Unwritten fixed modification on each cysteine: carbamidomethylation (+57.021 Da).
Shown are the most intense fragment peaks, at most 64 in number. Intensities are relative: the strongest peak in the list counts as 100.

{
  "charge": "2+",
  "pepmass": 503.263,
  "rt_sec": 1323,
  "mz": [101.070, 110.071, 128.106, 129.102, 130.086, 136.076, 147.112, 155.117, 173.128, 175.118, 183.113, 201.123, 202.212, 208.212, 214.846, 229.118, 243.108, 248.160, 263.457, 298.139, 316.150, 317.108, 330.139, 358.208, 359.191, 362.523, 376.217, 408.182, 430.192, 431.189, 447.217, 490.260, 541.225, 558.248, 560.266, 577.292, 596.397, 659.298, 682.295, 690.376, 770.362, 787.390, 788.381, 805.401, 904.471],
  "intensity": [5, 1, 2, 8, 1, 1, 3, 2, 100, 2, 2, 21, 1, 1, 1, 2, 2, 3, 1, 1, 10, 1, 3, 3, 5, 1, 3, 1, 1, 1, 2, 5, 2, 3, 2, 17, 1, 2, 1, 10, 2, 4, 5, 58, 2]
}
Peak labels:
- 101.07: imm(Q)
- 129.10: y1-H2O
- 130.09: y1-NH3
- 147.11: y1
- 173.13: a2
- 183.11: b2-H2O
- 201.12: b2
- 229.12: internal DI
- 243.11: internal NQ
- 248.16: y2
- 298.14: b3-H2O
- 316.15: b3
- 330.14: internal SNQ
- 358.21: y3-H2O
- 359.19: y3-NH3
- 376.22: y3
- 430.19: internal DISN
- 431.19: internal SNQT
- 490.26: y4
- 560.27: y5-NH3
- 577.29: y5
- 690.38: y6
- 787.39: y7-H2O
- 788.38: y7-NH3
- 805.40: y7
- 904.47: y8
Sequence: TVDISNQTK 99%
PTMs: none
Formula: C41H72N12O17
Explained intensity: 91%
Bond coverage: 8 of 8
Organism: Flavobacterium johnsoniae
Observed mass: 1004.511 Da

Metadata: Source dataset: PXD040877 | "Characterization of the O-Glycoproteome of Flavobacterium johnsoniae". Origin (species): Flavobacterium johnsoniae UW101. Peptides were produced with trypsin as the protease. Acquisition instrument: Orbitrap Fusion Lumos.